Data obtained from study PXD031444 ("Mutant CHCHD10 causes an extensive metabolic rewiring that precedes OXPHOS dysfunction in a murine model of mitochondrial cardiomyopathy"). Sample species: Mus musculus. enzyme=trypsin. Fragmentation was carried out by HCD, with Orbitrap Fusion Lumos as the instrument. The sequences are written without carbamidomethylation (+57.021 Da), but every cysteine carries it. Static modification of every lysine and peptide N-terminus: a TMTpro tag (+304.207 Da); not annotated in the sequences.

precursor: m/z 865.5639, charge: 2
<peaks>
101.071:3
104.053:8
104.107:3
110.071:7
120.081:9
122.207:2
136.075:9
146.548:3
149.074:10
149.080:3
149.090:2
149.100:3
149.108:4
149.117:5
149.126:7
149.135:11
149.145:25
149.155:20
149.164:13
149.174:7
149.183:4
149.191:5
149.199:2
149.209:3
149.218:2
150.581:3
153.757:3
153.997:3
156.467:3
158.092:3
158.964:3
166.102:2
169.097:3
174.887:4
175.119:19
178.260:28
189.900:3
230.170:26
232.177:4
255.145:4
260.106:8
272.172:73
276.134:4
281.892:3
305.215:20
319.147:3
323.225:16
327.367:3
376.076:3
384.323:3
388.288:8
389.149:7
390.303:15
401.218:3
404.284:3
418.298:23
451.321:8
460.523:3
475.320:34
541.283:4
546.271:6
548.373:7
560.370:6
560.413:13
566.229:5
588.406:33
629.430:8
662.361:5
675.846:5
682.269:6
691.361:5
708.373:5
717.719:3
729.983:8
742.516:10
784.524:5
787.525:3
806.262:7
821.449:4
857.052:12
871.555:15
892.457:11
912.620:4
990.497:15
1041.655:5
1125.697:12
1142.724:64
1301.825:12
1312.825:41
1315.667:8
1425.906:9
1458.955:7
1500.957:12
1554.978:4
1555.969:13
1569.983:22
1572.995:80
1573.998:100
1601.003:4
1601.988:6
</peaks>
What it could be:
  LGIPVKLEPR (0.99)
Formula: C68[13C]14H142N16[15N]4O19
Precursor mass error: +1.2 ppm
Matched intensity: 38%
Backbone bonds with an ion: 7 of 9
Organism: Mus musculus
Measured neutral mass: 1729.113 Da
Explained peaks: y1-NH3 = 158.092 | y1 = 175.119 | y2-NH3 = 255.145 | y2 = 272.172 | tag ion = 305.215 | a1 = 390.303 | y3 = 401.218 | b1 = 418.298 | b2 = 475.320 | a3 = 560.413 | b3 = 588.406 | int. PVK = 629.430 | b8^2 = 729.983 | int. IPVK = 742.516 | b5 = 784.524 | p-NH3^2 = 857.052 | int. PVKLE = 871.555 | y7-NH3 = 1125.697 | y7 = 1142.724 | y9 = 1312.825 | b8 = 1458.955